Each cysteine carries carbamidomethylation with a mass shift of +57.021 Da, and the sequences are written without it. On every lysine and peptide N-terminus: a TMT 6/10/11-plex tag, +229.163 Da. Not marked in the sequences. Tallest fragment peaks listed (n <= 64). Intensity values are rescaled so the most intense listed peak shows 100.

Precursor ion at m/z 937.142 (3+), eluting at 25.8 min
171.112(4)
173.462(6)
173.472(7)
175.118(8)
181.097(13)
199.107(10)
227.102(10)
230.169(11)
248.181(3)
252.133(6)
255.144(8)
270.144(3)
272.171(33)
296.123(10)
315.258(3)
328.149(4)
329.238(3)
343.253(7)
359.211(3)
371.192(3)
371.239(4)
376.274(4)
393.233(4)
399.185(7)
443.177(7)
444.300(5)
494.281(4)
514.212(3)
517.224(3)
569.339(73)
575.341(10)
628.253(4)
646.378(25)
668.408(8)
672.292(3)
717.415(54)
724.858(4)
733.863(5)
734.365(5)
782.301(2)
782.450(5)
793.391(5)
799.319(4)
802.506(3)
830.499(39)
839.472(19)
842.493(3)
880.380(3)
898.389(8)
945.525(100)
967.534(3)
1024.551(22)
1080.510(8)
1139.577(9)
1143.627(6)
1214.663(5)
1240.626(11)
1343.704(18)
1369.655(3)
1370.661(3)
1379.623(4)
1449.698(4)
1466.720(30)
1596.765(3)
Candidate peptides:
#1 ITMAAIDPTAEPETDGQGNVPTVPR: 0.99
Mods: only the fixed ones; Molecular formula: C117[13C]4H198N31[15N]O42S; Calculated monoisotopic mass: 2808.4167 Da; Matched intensity: 87%; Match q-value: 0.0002; Source protein: FK506-binding protein 4 (FPR4, G0SC91); Position in protein: 33-57; Taxon: Chaetomium thermophilum; Measured neutral mass: 2808.404 Da
Annotation:
171.112(4) internal-PT-CO
173.462(6) unassigned
173.472(7) unassigned
175.118(8) y(1)+
181.097(13) internal-PT-H2O
199.107(10) internal-PT
227.102(10) internal-EP
230.169(11) intact tag
248.181(3) unassigned
252.133(6) internal-PTA-H2O
255.144(8) y(2)-NH3+
270.144(3) internal-PTA
272.171(33) y(2)+
296.123(10) unassigned
315.258(3) a(1)+
328.149(4) internal-PET
329.238(3) unassigned
343.253(7) b(1)+
359.211(3) unassigned
371.192(3) internal-AAID
371.239(4) y(3)+
376.274(4) unassigned
393.233(4) unassigned
399.185(7) internal-PTAE
443.177(7) internal-PETD
444.300(5) b(2)+
494.281(4) unassigned
514.212(3) unassigned
517.224(3) unassigned
569.339(73) y(5)+
575.341(10) b(3)+
628.253(4) internal-PETDGQ
646.378(25) b(4)+
668.408(8) y(6)+
672.292(3) unassigned
717.415(54) b(5)+
724.858(4) y(14)-H2O++
733.863(5) y(14)++
734.365(5) y(14)++ iso1
782.301(2) unassigned
782.450(5) y(7)+
793.391(5) unassigned
799.319(4) unassigned
802.506(3) a(6)+
830.499(39) b(6)+
839.472(19) y(8)+
842.493(3) unassigned
880.380(3) unassigned
898.389(8) unassigned
945.525(100) b(7)+
967.534(3) y(9)+
1024.551(22) y(10)+
1080.510(8) unassigned
1139.577(9) y(11)+
1143.627(6) b(9)+
1214.663(5) b(10)+
1240.626(11) y(12)+
1343.704(18) b(11)+
1369.655(3) y(13)+
1370.661(3) y(13)+ iso1
1379.623(4) unassigned
1449.698(4) y(14)-NH3+
1466.720(30) y(14)+
1596.765(3) unassigned

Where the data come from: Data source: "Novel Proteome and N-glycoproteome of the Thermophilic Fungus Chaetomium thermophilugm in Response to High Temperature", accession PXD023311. The specimen is from Thermochaetoides thermophila. Sample details: strain: CGMCC 3.17990; material: mycelium; medium: CCM medium; time: 3 days growth; temperature: 30, 50 and 55 °C mixed in one TMT set; fraction: 10. The sample was digested using trypsin. Instrument used: Q Exactive Plus. Fragmentation used: HCD.